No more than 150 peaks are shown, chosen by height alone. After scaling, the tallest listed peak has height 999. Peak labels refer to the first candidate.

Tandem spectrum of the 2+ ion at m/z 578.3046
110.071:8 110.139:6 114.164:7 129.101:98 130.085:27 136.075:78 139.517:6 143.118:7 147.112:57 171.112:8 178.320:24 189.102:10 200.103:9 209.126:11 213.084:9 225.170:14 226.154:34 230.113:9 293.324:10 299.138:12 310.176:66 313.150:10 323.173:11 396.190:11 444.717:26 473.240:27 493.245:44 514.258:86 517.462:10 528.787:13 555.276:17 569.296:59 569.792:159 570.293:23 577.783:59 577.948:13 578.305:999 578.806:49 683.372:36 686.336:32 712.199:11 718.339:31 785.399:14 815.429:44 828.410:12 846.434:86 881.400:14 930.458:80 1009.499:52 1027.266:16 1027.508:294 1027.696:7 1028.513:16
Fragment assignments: 147.112 y_1, 310.176 y_2, 473.240 y_3, 815.429 y_6, 930.458 y_7, 1027.508 y_8, 514.258 y_8^2+, 226.154 b_2, 683.372 b_6, 846.434 b_7, 1009.499 b_8, 129.101 y_1-H2O, 130.085 y_1-NH3, 209.126 b_2-NH3, 323.173 b_3-H2O, 569.296 parent-H2O^2+, 569.792 parent-NH3^2+, 578.305 parent^2+, 230.113 internal TQ, 555.276 internal PDTQL, 718.339 internal PDTQLY, 136.075 imm Y, 570.293 parent-NH3^2+ isotope, 578.806 parent^2+ isotope, 1028.513 y_8 isotope
Candidates: {"KPDTQLYYK": "very high, 99%"}
Mods: none
Chemical formula: C54H82N12O16
Monoisotopic mass: 1154.5972 Da
Error: -2.2 ppm
Cleavages seen: 6 of 8
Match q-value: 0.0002
Precursor neutral mass: 1154.595 Da
Residues the ladder does not order: T4-L6

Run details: Species in the dataset: Yarrowia lipolytica and Rhodotorula toruloides. Enzyme: trypsin. Fragmented by HCD.